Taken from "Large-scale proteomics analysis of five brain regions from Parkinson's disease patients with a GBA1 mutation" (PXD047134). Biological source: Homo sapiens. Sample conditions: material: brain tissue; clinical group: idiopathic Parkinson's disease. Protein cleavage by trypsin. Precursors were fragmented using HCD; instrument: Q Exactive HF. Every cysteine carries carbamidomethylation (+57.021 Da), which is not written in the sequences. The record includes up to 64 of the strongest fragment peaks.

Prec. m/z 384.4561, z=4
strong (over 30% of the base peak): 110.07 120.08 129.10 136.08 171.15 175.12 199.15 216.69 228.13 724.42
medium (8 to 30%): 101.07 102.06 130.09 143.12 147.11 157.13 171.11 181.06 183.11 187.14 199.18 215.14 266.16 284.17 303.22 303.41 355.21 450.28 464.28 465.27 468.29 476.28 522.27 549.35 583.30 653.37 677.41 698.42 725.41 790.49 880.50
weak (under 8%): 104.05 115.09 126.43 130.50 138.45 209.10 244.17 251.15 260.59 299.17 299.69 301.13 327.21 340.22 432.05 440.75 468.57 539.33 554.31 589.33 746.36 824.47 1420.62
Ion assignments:
120.08: immonium F
110.07: immonium H
136.08: immonium Y
175.12: y1+
450.28: y3+
549.35: y4+
464.28: y7++
790.49: y6+
102.06: immonium E
215.14: a2+
677.41: y5+
303.22: y2+
101.07: immonium Q
589.33: y9++
Possible sequences:
1. LEDSYHLQVFKR (very strong)
PTMs: none
Matched intensity: 31%
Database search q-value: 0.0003
Protein: Spectrin alpha chain, erythrocytic 1 (SPTA1, P02549)
Residues: 49-60
Precursor neutral mass: 1533.795 Da
Order not shown by the fragments: L1-D3, S4-Y5
Probable co-eluting peptide: VVAGVANALAHK/3 at m/z 383.90, with y1+ 147.11, b2+ 199.15, y2+ 284.17, y3+ 355.21, y4+ 468.29, y5+ 539.33, y6+ 653.37, y9+ 880.50